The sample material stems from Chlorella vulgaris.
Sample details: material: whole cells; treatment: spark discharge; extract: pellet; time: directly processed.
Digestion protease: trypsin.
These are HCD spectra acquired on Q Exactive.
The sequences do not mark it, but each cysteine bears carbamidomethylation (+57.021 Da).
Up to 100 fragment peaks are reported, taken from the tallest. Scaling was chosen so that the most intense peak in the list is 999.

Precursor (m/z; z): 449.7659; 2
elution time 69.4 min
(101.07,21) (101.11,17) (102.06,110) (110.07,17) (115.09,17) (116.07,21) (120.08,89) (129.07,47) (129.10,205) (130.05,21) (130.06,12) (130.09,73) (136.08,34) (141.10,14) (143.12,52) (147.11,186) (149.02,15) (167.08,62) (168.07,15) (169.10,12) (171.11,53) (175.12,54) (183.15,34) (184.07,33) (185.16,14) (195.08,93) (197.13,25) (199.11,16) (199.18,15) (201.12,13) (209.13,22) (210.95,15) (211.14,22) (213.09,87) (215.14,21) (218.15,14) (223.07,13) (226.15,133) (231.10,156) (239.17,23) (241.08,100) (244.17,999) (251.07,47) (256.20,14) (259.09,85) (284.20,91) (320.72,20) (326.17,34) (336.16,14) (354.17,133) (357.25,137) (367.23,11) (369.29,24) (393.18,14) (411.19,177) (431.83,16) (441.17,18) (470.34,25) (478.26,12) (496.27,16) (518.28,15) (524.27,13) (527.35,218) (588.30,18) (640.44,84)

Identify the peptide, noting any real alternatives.
EELGLIPK 99%

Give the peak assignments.
ion	m/z
y1 +K	147.11
y2 +P	244.17
y3 +I	357.25
y4 +L	470.34
y5 +G	527.35
y6 +L	640.44
y6^2+	320.72
b2 +EE	259.09
y1-18	129.10
y1-17	130.09
y2-18	226.15
b2-18	241.08
b3-18	354.17
b4-18	411.19
b5-18	524.27
a1	102.06
a2	231.10
int LG-28	143.12
int LG	171.11
int IP-28	183.15
int IP	211.14
int LGL	284.20
imm(K)	101.11

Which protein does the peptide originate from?
Uncharacterized protein (D9Q98_009013, A0A9D4YTR0), residues 115 to 122.

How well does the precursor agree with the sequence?
The m/z should be 449.7658 in theory, so the error is +0.1 ppm.

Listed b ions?
b2.

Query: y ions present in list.
y1, y2, y3, y4, y5 and y6.